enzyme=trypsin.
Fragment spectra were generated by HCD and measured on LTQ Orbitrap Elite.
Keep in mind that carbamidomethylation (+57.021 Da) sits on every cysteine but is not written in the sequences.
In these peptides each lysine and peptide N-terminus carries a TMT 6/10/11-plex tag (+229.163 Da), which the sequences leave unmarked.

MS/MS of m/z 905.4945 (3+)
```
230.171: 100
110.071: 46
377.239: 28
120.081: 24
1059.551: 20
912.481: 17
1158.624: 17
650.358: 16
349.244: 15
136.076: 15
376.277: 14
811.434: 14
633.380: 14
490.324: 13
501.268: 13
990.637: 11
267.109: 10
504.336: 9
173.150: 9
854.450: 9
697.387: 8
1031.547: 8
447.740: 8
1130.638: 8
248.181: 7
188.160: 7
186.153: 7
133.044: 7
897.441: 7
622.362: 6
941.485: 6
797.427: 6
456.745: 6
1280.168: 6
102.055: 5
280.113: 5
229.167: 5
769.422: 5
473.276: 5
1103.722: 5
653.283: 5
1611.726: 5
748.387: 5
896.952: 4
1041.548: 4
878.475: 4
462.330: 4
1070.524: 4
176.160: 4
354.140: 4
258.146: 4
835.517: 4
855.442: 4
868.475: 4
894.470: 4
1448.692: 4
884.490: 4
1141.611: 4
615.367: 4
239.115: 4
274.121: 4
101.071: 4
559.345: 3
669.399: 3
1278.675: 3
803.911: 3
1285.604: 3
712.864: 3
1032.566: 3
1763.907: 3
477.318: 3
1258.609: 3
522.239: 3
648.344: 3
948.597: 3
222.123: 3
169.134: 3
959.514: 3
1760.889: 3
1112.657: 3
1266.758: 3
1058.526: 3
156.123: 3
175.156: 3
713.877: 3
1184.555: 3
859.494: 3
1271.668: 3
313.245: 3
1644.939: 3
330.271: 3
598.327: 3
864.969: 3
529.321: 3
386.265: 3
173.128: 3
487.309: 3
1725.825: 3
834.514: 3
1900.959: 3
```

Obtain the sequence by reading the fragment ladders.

The precursor ion at m/z 905.4945 carries charge 3+, so its neutral mass is 2713.462 Da.

From a start of water plus a proton (19.018), the y ions read from the C-terminal end:
y1 376.277: +357.259 = K(+229.16)
y2 504.336: +128.059 = Q
y3 633.380: +129.044 = E
y4 990.637: +357.257 = K(+229.16)
y5 1103.722: +113.085 = L/I
y ion 1644.939: +541.217 = residues not identified by this step
The last y ion falls 1069.53 short of MH+, which corresponds to residues not identified by this step

b series (read from the N-terminus; start 1.007, a proton):
b1 377.239: +376.232 = F with the terminal +229.16
b2 490.324: +113.085 = L/I
b3 650.358: +160.034 = C(+57.02)
b4 797.427: +147.069 = F
b5 854.450: +57.023 = G
b6 941.485: +87.035 = S
b7 1070.524: +129.039 = E
b ion 1184.555: +114.031 = perhaps N, or G + G
b ion 1285.604: +101.049 = T
b ion 1611.726: +326.122 = perhaps Y + Y

These singly charged ions give only part of the sequence: FLCFGSE[gap 114.031]T[gap 326.122]LKEQK. Read L as L or I.

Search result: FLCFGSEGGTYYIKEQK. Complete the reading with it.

GG accounts for the 114.031 gap (calc. 114.043).
YY accounts for the 326.122 gap (calc. 326.127).
The whole peptide comes to 2713.439 Da, against 2713.462 measured.

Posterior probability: 90%
Fragment ions:
  101.07 immonium Q
  102.06 immonium E
  120.08 immonium F
  133.04 immonium C(cam)
  136.08 immonium Y
  230.17 whole tag
  349.24 a1+
  376.28 y1+
  377.24 b1+
  462.33 a2+
  487.31 y2-NH3+
  490.32 b2+
  504.34 y2+
  615.37 y3-H2O+
  622.36 a3+
  633.38 y3+
  650.36 b3+
  797.43 b4+
  854.45 b5+
  878.48 y11-H2O++
  941.49 b6+
  959.51 y13++
  990.64 y4+
  1041.55 b14++
  1070.52 b7+
  1103.72 y5+
  1184.56 b9+
  1285.60 b10+
  1448.69 b11+
  1611.73 b12+
  1644.94 y10+